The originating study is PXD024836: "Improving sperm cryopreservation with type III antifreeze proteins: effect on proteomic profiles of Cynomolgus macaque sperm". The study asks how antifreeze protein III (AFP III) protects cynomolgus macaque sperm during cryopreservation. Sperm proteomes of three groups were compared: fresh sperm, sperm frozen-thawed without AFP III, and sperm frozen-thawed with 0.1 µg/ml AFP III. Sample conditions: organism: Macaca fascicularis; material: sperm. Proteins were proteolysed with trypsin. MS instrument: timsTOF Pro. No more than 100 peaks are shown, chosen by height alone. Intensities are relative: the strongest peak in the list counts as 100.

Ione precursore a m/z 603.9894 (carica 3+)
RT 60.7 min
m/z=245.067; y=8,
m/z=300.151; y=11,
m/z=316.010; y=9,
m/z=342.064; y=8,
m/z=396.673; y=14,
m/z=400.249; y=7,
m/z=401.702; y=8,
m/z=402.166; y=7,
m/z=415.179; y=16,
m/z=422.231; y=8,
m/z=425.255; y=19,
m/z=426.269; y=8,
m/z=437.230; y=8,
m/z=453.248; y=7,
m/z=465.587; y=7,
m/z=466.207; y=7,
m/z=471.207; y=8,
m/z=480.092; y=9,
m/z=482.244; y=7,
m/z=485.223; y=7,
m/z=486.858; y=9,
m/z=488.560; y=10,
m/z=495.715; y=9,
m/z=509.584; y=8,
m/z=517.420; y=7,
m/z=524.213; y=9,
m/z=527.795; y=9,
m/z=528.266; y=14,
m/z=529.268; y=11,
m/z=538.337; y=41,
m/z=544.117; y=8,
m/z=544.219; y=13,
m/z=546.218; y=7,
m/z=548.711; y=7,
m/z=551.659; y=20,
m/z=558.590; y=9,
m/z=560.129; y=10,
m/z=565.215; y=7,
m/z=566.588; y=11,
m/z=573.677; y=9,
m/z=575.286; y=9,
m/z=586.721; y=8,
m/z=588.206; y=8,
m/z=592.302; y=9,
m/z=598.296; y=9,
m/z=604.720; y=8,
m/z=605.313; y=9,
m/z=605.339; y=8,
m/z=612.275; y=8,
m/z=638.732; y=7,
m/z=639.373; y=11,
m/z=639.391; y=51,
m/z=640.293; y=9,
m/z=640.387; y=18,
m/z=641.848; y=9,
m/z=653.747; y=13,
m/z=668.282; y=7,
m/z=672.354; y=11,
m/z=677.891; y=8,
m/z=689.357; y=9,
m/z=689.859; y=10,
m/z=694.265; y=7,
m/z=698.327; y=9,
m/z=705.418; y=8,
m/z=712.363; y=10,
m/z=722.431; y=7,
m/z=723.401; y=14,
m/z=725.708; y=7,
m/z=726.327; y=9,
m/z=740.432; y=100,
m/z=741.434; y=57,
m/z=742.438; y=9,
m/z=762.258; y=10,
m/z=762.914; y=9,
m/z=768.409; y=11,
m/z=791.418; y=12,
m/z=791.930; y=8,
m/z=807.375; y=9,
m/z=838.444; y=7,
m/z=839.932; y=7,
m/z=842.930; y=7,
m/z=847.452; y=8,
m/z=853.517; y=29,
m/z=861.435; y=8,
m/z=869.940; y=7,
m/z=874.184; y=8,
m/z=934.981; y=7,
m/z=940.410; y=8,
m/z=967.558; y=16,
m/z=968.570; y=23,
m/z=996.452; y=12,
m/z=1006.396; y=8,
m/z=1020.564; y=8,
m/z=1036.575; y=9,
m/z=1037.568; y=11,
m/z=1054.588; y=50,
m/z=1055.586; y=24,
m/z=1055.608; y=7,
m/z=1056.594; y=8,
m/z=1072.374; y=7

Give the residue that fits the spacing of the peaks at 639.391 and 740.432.
The two peaks differ by 101.041; this matches threonine (T), residue mass 101.048.

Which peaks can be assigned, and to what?
| m/z | ion |
|---|---|
| 740.432 | y6 |
| 741.434 | y6 13C |
| 639.391 | y5 |
| 1054.588 | y9 |
| 538.337 | y4 |
| 853.517 | y7 |
| 1055.586 | y9 13C |
| 425.255 | y3 |
| 967.558 | y8 |
| 415.179 | internal-GLED |
| 723.401 | y6-NH3 |
| 528.266 | b5 |
| 791.418 | y14++ |
| 1037.568 | y9-NH3 |
| 300.151 | internal-EGL |
| 641.848 | y11++ |
| 1036.575 | y9-H2O |
| 527.795 | y9++ |
| 762.914 | y13++ |
| 742.438 | y6 13C2 |
| 847.452 | y15-NH3++ |
| 940.410 | b9-NH3 |
| 1056.594 | y9 13C2 |
| 722.431 | y6-H2O |

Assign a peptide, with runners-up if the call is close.
VEGLEDLSNLTTLHLR, very high

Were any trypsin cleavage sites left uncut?
No missed sites.

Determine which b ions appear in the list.
b5.